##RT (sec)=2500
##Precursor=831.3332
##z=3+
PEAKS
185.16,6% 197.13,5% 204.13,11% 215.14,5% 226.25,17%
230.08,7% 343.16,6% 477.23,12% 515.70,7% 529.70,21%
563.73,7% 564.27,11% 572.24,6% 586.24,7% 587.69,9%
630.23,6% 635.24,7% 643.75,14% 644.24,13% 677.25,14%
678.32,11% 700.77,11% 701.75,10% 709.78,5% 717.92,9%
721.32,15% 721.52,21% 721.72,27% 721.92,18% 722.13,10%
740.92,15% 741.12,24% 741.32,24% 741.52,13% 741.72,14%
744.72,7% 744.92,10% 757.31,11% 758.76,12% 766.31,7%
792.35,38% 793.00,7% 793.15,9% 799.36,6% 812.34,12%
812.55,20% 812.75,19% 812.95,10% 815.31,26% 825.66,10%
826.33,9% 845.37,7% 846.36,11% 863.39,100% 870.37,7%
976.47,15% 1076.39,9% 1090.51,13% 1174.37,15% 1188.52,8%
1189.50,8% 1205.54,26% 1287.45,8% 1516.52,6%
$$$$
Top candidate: M(ox)DREETS(ph)DNIDNIANNSGSEGK
P(correct): 70%
Competing matches: M(ox)DREET(ph)SDNIDNIANNSGSEGK (confidence 30%)
From protein: AT-hook motif nuclear-localized protein 24 (AHL24, O49662); Residues: 61-82; Species: Arabidopsis thaliana
Peak labels, taking the likeliest candidate: 204.13 y2; 477.23 y5; 564.27 y6; 792.35 y8; 863.39 y9; 976.47 y10; 1090.51 y11; 1205.54 y12; 677.25 b5; 1174.37 b9; 587.69 b9²⁺; 1287.45 b10; 701.75 b11²⁺; 1516.52 b12; 758.76 b12²⁺; 815.31 b13²⁺; 845.37 y9-H2O; 846.36 y9-NH3; 1188.52 y12-NH3; 1076.39 b9-H3PO4; 709.78 b12-H3PO4²⁺; 766.31 b13-H3PO4²⁺; 825.66 precursor-NH3³⁺; 230.08 int(DN); 343.16 int(DNI)

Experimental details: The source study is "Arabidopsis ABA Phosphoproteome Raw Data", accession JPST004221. Taxonomy: Arabidopsis thaliana. Phosphopeptides enriched by HAMMOC (hydroxy acid-modified metal oxide chromatography); label-free quantification by data-dependent acquisition on a Q Exactive. Sample details: strain: Col-0; genotype: wild type; material: root; treatment: abscisic acid (ABA); dose: 50 µM; time: 0 min; extract: phosphopeptide enrichment (HAMMOC). Enzymatic digestion was performed using trypsin. Peptides were fragmented with HCD and the spectra were recorded on Q Exactive.